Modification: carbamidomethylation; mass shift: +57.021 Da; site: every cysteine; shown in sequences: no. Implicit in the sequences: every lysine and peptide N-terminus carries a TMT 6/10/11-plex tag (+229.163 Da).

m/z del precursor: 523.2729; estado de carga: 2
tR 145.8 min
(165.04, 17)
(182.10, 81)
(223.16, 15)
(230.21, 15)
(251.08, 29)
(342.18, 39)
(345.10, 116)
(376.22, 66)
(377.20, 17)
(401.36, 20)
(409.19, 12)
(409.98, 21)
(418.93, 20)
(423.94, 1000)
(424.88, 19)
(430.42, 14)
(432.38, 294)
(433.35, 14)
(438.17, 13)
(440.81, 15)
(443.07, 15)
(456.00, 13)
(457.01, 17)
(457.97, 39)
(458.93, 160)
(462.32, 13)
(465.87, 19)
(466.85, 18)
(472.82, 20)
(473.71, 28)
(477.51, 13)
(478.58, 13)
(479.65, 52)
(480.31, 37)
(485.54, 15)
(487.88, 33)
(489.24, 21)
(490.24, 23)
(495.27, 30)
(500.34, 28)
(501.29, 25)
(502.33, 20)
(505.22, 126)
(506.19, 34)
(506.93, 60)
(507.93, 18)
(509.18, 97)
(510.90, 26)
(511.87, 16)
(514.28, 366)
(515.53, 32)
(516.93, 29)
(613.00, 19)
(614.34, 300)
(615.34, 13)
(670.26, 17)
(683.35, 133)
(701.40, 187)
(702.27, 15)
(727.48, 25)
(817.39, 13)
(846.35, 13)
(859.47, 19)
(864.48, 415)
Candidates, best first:
  DVAVSYY	high
Calculated monoisotopic mass: 1044.5331 Da
Explained intensity: 43%
Bond coverage: 3 of 6
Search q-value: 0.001
Order not fixed by the main ion series: D1-V4
Peak assignments: {"182.10": "y1 +Y", "345.10": "y2 +Y", "432.38": "y3 +S", "614.34": "b4", "864.48": "b6 +SY", "683.35": "y6-H2O or b5-H2O", "701.40": "y6 or b5", "514.28": "prec-H2O^2", "433.35": "y3 M+1", "615.34": "b4 M+1"}

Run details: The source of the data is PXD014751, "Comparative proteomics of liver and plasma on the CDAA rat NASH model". Sampled organism(s): Rattus norvegicus. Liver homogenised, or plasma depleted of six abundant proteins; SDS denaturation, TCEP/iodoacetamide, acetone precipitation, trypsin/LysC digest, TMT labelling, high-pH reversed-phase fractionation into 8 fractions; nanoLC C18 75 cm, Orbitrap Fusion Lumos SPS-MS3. Conditions of this sample: strain: Han Wistar (RjHan:WI); time: 12 weeks on diet; diet: CDAA and CSAA animals mixed in one TMT plex. The protease used was trypsin. Instrument: Orbitrap Fusion Lumos, CID. Fragment tolerance: 0.5 m/z.